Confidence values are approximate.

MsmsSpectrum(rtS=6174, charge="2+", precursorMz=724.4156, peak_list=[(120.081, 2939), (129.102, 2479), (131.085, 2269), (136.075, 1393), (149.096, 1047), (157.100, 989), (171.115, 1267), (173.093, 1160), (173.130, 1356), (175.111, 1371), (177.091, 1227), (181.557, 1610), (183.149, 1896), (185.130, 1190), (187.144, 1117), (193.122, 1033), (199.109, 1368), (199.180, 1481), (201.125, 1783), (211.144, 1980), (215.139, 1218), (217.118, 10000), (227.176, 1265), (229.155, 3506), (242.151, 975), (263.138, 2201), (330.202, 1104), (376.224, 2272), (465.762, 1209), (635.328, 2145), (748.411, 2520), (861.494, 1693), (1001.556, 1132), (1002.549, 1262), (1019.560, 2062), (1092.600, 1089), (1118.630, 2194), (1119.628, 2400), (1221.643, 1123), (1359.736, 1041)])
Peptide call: GHVNNILISAVLPT (prob. 0.90)
Chemical formula: C65H110N18O19
Monoisotopic mass: 1446.8195 Da
Precursor mass error: -1.9 ppm
Explained intensity: 38%
Protein's organism: Homo sapiens
Measured neutral mass: 1446.817 Da
Cleavage: one end was not made by the enzyme
Residues whose order the peaks leave open: G1-I6, S9-A10, P13-T14
Annotated peaks:
  199.109 y2-H2O
  217.118 y2
  330.202 y3
  465.762 b9-H2O++
  635.328 b6
  748.411 b7
  861.494 b8
  1001.556 b10-H2O
  1019.560 b10
  1118.630 b11
  1119.628 b11 isotope

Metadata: In terms of species, the sample is from Homo sapiens. Digested with chymotrypsin. Spectra were acquired by HCD fragmentation; the instrument was Orbitrap Eclipse.